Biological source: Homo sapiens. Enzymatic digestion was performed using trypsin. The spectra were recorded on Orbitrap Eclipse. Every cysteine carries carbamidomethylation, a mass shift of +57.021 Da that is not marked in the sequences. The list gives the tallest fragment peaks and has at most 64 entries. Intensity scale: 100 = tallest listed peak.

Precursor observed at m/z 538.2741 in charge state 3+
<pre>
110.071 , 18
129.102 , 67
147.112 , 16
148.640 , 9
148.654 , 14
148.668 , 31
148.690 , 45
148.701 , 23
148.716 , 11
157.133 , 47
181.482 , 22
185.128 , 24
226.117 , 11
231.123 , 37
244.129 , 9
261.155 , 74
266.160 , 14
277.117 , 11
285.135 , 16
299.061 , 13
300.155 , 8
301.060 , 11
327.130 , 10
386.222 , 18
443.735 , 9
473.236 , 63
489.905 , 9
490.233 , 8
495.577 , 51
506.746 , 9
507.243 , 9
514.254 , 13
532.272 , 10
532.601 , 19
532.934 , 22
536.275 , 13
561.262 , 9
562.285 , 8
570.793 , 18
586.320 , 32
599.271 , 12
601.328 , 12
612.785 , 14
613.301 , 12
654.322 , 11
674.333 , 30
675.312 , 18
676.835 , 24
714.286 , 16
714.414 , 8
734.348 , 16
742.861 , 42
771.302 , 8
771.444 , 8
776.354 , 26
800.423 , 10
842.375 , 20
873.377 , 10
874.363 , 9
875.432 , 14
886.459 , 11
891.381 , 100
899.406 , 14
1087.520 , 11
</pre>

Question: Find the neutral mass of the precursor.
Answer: From (m/z − 1.00728) × 3 we get 1611.800 Da.

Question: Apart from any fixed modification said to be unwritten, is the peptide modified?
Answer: Yes, deamidation on N7.

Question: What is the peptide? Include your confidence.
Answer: KHFEANN[+0.9840]GKLPDNK
P(correct): 99%

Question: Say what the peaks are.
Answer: y1 (147.112), y2 (261.155), y4 (473.236), y5 (586.320), y6 (714.414), y7 (771.444), y7++ (386.222), y8 (886.459), y8++ (443.735), y10++ (536.275), y12++ (674.333), y13++ (742.861), y13+++ (495.577), b2 (266.160), b5 (613.301), b7 (842.375), b8 (899.406), b9++ (514.254), b10++ (570.793), b12++ (676.835), y1-H2O (129.102), y2-NH3 (244.129), y13-NH3++ (734.348), b10-NH3++ (562.285), prec-H2O+++ (532.272), prec-NH3+++ (532.601), internal-PDN (327.130), imm(H) (110.071), prec-NH3+++ M+1 (532.934)